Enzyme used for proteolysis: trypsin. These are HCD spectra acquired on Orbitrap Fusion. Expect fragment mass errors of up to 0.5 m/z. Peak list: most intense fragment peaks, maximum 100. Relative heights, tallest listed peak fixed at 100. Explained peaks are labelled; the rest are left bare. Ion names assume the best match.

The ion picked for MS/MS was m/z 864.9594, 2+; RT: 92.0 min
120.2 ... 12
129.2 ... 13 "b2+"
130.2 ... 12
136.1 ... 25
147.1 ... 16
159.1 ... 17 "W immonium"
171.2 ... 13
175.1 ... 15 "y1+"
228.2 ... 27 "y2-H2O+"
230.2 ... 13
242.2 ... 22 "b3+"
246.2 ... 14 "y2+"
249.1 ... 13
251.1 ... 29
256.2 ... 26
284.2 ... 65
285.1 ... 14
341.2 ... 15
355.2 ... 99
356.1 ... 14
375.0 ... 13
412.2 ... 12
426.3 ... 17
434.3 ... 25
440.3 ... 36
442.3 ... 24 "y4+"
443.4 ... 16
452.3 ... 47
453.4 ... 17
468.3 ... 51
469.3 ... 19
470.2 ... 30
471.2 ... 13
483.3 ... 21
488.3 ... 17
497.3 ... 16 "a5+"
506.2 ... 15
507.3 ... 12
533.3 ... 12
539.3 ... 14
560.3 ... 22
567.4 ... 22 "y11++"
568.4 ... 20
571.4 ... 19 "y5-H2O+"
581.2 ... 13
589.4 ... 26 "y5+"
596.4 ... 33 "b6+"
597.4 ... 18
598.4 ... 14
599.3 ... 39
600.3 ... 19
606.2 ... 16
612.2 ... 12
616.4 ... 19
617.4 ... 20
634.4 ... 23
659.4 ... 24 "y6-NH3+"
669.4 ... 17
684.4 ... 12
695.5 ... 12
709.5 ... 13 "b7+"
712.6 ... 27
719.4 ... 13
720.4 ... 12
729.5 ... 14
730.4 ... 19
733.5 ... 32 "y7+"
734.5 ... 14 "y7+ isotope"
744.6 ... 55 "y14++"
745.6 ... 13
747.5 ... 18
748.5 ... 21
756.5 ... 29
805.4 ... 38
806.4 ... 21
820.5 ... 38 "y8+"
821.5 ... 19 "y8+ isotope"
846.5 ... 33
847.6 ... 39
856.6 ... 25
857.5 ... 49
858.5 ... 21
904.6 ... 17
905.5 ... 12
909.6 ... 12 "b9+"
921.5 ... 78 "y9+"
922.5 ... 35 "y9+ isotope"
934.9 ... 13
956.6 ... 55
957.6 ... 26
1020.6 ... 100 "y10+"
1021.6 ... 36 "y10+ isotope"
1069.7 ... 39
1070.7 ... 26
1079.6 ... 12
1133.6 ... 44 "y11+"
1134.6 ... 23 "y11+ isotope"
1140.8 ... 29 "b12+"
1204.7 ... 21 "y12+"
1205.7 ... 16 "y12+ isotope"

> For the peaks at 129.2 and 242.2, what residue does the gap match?
The residue mass of leucine or isoleucine (L/I) is 113.1, which matches the gap of 113.0.

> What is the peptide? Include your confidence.
  AGIPWAIVTSGSM(+15.99)PVAR (confidence 99%)

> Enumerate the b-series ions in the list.
b2, b3, b6, b7, b9 and b12.

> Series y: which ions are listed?
y1, y2, y4, y5, y7, y8, y9, y10, y11, y12 and y14.

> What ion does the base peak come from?
m/z 1020.6 is y10+: the last 10 residues (VTSGSMPVAR), charge 1+.